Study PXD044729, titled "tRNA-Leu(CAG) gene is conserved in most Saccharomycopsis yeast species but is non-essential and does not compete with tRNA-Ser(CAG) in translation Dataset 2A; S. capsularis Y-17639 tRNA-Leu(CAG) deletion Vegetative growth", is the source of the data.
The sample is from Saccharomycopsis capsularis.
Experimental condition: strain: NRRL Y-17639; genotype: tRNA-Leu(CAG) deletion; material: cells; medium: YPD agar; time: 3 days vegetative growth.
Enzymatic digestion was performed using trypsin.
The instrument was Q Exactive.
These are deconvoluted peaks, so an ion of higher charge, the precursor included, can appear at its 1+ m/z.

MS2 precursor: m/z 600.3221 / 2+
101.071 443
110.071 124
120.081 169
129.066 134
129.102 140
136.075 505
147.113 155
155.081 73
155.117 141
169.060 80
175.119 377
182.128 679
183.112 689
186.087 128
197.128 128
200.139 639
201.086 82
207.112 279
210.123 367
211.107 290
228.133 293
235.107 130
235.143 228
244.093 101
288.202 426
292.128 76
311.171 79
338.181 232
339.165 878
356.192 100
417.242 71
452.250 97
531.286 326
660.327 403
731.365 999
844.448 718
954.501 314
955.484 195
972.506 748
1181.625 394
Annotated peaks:
m/z 175.119: y1 +R
m/z 288.202: y2 +I
m/z 417.242: y3 +E
m/z 531.286: y4 +N
m/z 660.327: y5 +E
m/z 731.365: y6 +A
m/z 844.448: y7 +L
m/z 972.506: y8 +Q
m/z 228.133: b2 +QV
m/z 356.192: b3 +Q
m/z 954.501: y8-H2O
m/z 955.484: y8-NH3
m/z 210.123: b2-H2O
m/z 211.107: b2-NH3
m/z 338.181: b3-H2O
m/z 339.165: b3-NH3
m/z 452.250: b4-NH3
m/z 101.071: a1
m/z 200.139: a2
m/z 201.086: int(AE)
m/z 244.093: int(EN)
Top candidate: QVQLAENEIR (prob. 99%)
PTMs: none
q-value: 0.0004
From protein: Serine/threonine-protein phosphatase (DASC09_003850, A0AAV5QF20)